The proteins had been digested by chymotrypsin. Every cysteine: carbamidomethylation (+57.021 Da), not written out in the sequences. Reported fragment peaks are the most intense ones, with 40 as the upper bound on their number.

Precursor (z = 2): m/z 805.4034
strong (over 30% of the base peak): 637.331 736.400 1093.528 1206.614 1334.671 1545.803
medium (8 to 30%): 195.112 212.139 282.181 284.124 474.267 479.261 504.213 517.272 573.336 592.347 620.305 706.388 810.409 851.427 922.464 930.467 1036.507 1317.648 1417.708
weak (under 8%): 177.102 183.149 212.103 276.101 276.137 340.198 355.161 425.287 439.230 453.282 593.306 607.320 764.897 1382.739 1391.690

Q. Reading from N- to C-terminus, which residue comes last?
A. Residue: tyrosine (Y).

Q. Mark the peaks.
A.
439.230 y3
637.331 y5
736.400 y6
851.427 y7
922.464 y8
1036.507 y9
1093.528 y10
1206.614 y11
1334.671 y12
276.137 b2
620.305 y5-17
1317.648 y12-17
1417.708 y13-64
212.139 b2-64
340.198 b3-64
453.282 b4-64
810.409 b8-64
276.101 int M[+15.9949]Q

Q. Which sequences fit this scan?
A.
1) KM[+15.9949]QLGNADVPTTRY (confident, 99%)

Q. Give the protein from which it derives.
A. Complex I-B14.7 (nduf-11, Q17512), residues 314 to 327.

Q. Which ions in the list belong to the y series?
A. y3, y5, y6, y7, y8, y9, y10, y11 and y12.

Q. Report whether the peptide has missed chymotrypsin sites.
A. 1 found, after L4.